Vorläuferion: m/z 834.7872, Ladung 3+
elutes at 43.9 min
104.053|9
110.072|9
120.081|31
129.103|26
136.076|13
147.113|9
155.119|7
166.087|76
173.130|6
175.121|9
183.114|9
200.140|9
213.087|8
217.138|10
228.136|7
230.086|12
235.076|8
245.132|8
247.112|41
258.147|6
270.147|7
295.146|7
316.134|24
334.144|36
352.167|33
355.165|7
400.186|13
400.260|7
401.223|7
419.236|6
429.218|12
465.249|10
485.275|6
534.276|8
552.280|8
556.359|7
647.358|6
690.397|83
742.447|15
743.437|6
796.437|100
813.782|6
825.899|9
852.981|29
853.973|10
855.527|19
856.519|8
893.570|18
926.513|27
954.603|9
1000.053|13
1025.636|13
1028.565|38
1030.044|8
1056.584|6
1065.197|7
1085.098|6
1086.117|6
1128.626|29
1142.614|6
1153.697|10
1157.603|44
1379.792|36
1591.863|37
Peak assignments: imm(M) 104.053 | imm(F) 120.081 | y1-H2O 129.103 | y1 147.113 | b2-CH4SO 183.114 | internal PD 213.087 | internal M[Oxidation]S 235.076 | b2 247.112 | internal SLG 258.147 | b3-CH4SO 270.147 | internal FF 295.146 | b3-H2O 316.134 | b3 334.144 | internal GFF 352.167 | internal PEQ 355.165 | y4 400.260 | b4-H2O 429.218 | y5 556.359 | y12++ 690.397 | y6 742.447 | y14++ 796.437 | y15++ 852.981 | y7 855.527 | y16++ 926.513 | y8 954.603 | y17++ 1000.053 | y9 1025.636 | y18++ 1028.565 | y19++ 1085.098 | y20++ 1128.626 | y10 1153.697 | y12 1379.792 | y14 1591.863
Peptide: VM[Oxidation]SLGFFLPDPEQAVIWRGPVK (confidence 99%)
Monoisotopic mass: 2501.3141 Da
Error: +10.3 ppm
Explained intensity: 67%
Bonds covered: 16 of 21
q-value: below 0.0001
Protein: Iron-sulfur cluster carrier protein (DVU_2109, Q72A88)
Protein positions: 148-169
Taxon: Nitratidesulfovibrio vulgaris
Observed mass: 2501.340 Da
Order not fixed by the main ion series: V1-M2, P9-D10, P11-E12, G19-V21

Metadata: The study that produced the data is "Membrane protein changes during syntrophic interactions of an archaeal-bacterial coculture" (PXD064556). The study covers Nitratidesulfovibrio vulgaris str. Hildenborough and Methanococcus maripaludis S2. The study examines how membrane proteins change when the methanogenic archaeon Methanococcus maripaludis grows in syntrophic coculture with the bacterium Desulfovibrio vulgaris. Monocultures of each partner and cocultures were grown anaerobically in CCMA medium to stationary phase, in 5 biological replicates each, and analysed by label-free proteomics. Experimental condition: material: whole cells; medium: CCMA medium, anaerobic, 37 °C; time: stationary phase. The peptides come from proteins digested with trypsin. Setup: Orbitrap Exploris 480, HCD.